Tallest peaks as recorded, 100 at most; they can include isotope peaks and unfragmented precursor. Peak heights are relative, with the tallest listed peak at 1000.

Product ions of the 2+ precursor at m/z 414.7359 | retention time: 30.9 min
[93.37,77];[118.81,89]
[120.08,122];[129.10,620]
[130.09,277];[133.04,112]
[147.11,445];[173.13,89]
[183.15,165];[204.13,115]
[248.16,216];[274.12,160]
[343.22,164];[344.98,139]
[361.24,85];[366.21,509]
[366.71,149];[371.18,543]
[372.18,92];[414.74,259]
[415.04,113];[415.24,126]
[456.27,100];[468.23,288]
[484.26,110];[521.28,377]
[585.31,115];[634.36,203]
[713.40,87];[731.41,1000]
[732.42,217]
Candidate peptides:
1. PPLC(cam)ITK - 99%
PTMs: carbamidomethylation on C4
Chemical formula: C37H65N9O10S
Intensity explained: 81%
Backbone bonds with an ion: 6 of 6
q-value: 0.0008
Observed mass: 827.457 Da
Peptide ends: one end was not made by the enzyme
Residues the ladder does not order: none
What each peak is: 731.41 = y6, 129.10 = y1-H2O, 371.18 = internal PLC(cam), 366.21 = y6(2+), 147.11 = y1, 521.28 = y4, 468.23 = b4, 130.09 = y1-NH3, 414.74 = p(2+), 732.42 = y6 13C, 248.16 = y2, 634.36 = y5, 274.12 = internal LC(cam), 366.71 = y6(2+) 13C, 415.24 = p(2+) 13C, 585.31 = internal PLC(cam)IT, 133.04 = C(cam) immonium, 713.40 = y6-H2O, 361.24 = y3

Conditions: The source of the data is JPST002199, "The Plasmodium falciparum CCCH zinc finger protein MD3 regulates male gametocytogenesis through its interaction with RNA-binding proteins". The sample: organism: Plasmodium falciparum. The peptides result from digestion with trypsin. The experiment used HCD for fragmentation.